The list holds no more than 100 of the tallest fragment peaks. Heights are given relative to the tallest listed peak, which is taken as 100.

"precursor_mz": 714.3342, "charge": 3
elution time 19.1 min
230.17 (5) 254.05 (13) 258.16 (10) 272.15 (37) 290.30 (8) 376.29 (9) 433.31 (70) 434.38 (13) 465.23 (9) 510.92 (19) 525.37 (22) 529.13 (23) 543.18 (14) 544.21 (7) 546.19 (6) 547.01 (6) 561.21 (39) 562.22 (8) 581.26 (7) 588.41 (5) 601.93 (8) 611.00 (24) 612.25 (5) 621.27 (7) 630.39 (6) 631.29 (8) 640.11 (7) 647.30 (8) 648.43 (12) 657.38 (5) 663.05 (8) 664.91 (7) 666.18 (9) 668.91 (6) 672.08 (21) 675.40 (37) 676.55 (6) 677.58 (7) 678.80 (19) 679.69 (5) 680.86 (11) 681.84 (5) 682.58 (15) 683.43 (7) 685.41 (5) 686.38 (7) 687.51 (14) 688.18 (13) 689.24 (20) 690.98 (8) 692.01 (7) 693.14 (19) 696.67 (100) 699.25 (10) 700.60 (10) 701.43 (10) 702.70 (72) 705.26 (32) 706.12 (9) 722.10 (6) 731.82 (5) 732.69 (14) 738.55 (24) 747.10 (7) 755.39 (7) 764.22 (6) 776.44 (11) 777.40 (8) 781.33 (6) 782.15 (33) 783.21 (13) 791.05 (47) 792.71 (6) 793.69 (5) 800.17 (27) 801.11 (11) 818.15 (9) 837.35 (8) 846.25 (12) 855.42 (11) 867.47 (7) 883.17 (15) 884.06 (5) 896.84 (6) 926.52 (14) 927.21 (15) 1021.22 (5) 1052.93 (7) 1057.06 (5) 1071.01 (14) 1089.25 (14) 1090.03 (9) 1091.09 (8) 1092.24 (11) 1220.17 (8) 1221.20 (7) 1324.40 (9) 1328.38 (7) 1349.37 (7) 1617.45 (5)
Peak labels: {"y1": 376.29, "y2": 433.31, "y4": 648.43, "y5": 705.26, "b5": 689.24, "b6": 776.44, "b8(2+)": 510.92, "b9(2+)": 546.19, "b10(2+)": 611.00, "b11": 1349.37, "b11(2+)": 675.40, "y4-H2O": 630.39, "y4-NH3": 631.29, "b10-H2O(2+)": 601.93, "b11-H2O(2+)": 666.18, "b3-H2O or y3-H2O": 543.18, "y14(2+) or b14(2+)": 791.05, "y2 isotope": 434.38, "y5 isotope": 706.12}
First choice: [TMT6plex]-ESDGASDEAEESGSQGK[TMT6plex] (confidence 0.99)
Elemental formula: C79[13C]8H139N21[15N]2O39
Share of listed intensity explained: 26%
Cleavages seen: 10 of 16
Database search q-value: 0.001
Protein's organism: Homo sapiens
Stretches of unproven order: E1-A5, D7-E8, S14-Q15

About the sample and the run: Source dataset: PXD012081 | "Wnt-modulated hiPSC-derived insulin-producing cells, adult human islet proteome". Sampled organism(s): Homo sapiens. Digestion enzyme: trypsin. Instrument: Orbitrap Fusion, CID. Fragments were measured at unit resolution, so match them within 0.5 m/z.